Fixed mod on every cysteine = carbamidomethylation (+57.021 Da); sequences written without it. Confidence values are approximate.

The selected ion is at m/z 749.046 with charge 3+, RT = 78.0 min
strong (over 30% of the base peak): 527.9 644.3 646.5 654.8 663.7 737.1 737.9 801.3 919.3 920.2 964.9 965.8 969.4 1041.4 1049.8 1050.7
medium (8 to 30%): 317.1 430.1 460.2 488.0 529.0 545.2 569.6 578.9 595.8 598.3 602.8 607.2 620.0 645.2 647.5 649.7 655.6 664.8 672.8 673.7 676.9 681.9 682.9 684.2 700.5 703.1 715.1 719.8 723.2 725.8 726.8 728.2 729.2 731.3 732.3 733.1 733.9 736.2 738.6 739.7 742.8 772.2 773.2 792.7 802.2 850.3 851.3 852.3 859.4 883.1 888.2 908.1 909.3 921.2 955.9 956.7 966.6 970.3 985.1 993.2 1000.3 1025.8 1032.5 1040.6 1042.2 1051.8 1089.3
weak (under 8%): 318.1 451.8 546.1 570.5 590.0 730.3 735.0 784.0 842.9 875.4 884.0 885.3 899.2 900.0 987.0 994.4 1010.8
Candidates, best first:
  HQDFPGSNN(deam)GTGLFQTIIGLK	0.85
  HQDFPGSN(deam)NGTGLFQTIIGLK	0.10
  HQ(deam)DFPGSNNGTGLFQTIIGLK	0.05
These differ only in where the modification sits.
Modifications: deamidation on N9
Chemical formula: C100H153N27O32
Calculated mass: 2244.1175 Da
Explained intensity: 39%
Marked peaks (top candidate):
* 737.1 = b(14)++
* 1049.8 = b(20)++
* 663.7 = b(13)++
* 654.8 = b(13)-H2O++
* 919.3 = y(8)
* 964.9 = b(18)++
* 527.9 = b(4) or b(10)++
* 801.3 = b(15)++
* 644.3 = y(6)
* 920.2 = y(8) iso1
* 772.2 = y(7)
* 317.1 = y(3)
* 908.1 = b(17)++
* 859.4 = y(17)++
* 595.8 = y(11)++
* 738.6 = y(14)++
* 1032.5 = y(9)
* 607.2 = b(12)++ or b(5)-H2O
* 1089.3 = y(10)
* 883.1 = b(8)
* 681.9 = y(13)++ or b(6)
* 545.2 = y(10)++
* 430.1 = y(4)
* 773.2 = y(7) iso1
* 993.2 = b(19)++
* 899.2 = b(17)-H2O++
* 842.9 = b(16)-H2O++
* 884.0 = b(8) iso1

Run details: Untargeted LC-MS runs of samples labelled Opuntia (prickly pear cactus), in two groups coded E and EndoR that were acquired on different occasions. For digestion, trypsin was used. The fragmentation method was CID. MS2 resolution: low (0.5 m/z tolerance).